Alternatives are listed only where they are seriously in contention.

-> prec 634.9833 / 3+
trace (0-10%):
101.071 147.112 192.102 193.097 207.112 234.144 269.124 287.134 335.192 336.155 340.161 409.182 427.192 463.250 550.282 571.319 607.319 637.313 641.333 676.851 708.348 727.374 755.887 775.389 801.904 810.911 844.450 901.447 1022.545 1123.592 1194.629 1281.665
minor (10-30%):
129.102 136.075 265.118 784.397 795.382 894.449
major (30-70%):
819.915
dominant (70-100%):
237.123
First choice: TYAGGTASATKVSASSGATSK (secure)
Modified residues: none
Formula: C78H131N23O32
Calculated monoisotopic mass: 1901.9330 Da
Precursor mass error: -2.6 ppm
Matched intensity: 89%
Bond coverage: 19 of 20
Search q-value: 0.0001
Taxon: Homo sapiens
Precursor neutral mass: 1901.928 Da
Marked peaks: y1-H2O = 129.10, imm. Y = 136.08, y1 = 147.11, y2 = 234.14, a2 = 237.12, b2 = 265.12, int AGGT = 287.13, y3 = 335.19, b3 = 336.16, y5 = 463.25, y6 = 550.28, y7 = 637.31, y14(2+) = 641.33, y15(2+) = 676.85, y8 = 708.35, y16(2+) = 727.37, y17(2+) = 755.89, y18-H2O(2+) = 775.39, y18(2+) = 784.40, y9 = 795.38, y19-H2O(2+) = 810.91, y19(2+) = 819.92, y10 = 894.45, y20(2+) = 901.45, y11 = 1022.55, y12 = 1123.59, y13 = 1194.63, y14 = 1281.67

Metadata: The sample originates from Homo sapiens. Sample conditions: material: right atrium biopsy; clinical group: mitral valve regurgitation; fraction: 3. Digestion of the proteins employed trypsin. Recorded with HCD fragmentation (instrument: Q Exactive).